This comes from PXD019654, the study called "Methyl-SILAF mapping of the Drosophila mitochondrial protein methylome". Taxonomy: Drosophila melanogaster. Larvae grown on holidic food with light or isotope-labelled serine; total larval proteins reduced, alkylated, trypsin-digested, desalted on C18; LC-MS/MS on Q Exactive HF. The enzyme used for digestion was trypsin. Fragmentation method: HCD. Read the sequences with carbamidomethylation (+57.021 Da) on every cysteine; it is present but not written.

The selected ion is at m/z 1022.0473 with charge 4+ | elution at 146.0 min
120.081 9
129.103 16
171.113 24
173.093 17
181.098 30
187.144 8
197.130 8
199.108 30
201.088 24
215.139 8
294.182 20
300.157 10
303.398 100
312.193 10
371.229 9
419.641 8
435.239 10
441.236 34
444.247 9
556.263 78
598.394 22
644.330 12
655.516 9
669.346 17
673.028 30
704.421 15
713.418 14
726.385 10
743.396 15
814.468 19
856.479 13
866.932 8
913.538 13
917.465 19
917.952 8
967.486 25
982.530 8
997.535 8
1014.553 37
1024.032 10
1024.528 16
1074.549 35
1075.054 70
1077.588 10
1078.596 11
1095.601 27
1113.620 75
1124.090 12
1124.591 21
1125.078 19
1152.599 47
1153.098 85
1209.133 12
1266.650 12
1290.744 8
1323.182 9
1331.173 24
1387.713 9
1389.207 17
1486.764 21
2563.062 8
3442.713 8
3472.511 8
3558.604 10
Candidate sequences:
1. EAVTDKVLTGVPTLEDLGVTLTTMEQQVPWELRPYR, probability 90%
Molecular formula: C182H294N46O58S
Explained intensity: 62%
Residues whose order the peaks leave open: E1-A2, T4-K6, T9-G10, P12-T13, T22-E31, L32-R33, P34-R36
Fragment ions:
120.081 9 unassigned
129.103 16 unassigned
171.113 24 unassigned
173.093 17 a2
181.098 30 unassigned
187.144 8 unassigned
197.130 8 unassigned
199.108 30 unassigned
201.088 24 b2
215.139 8 unassigned
294.182 20 internal PTL-H2O
300.157 10 b3
303.398 100 unassigned
312.193 10 internal PTL
371.229 9 internal VLTG
419.641 8 unassigned
435.239 10 y3
441.236 34 internal PTLE
444.247 9 internal VTDK
556.263 78 internal PTLED
598.394 22 unassigned
644.330 12 b6
655.516 9 unassigned
669.346 17 internal PTLEDL
673.028 30 unassigned
704.421 15 y5
713.418 14 unassigned
726.385 10 unassigned
743.396 15 b7
814.468 19 unassigned
856.479 13 b8
866.932 8 unassigned
913.538 13 unassigned
917.465 19 unassigned
917.952 8 unassigned
967.486 25 y15²⁺
982.530 8 unassigned
997.535 8 b10-NH3
1014.553 37 b10
1024.032 10 y16²⁺
1024.528 16 y26³⁺
1074.549 35 y17²⁺
1075.054 70 y17²⁺ M+1
1077.588 10 unassigned
1078.596 11 unassigned
1095.601 27 b11-H2O
1113.620 75 b11
1124.090 12 y18²⁺
1124.591 21 y18²⁺ M+1
1125.078 19 unassigned
1152.599 47 y19²⁺
1153.098 85 y19²⁺ M+1
1209.133 12 y20²⁺
1266.650 12 y21²⁺
1290.744 8 unassigned
1323.182 9 unassigned
1331.173 24 y22²⁺
1387.713 9 y23²⁺
1389.207 17 unassigned
1486.764 21 y25²⁺
2563.062 8 unassigned
3442.713 8 unassigned
3472.511 8 unassigned
3558.604 10 unassigned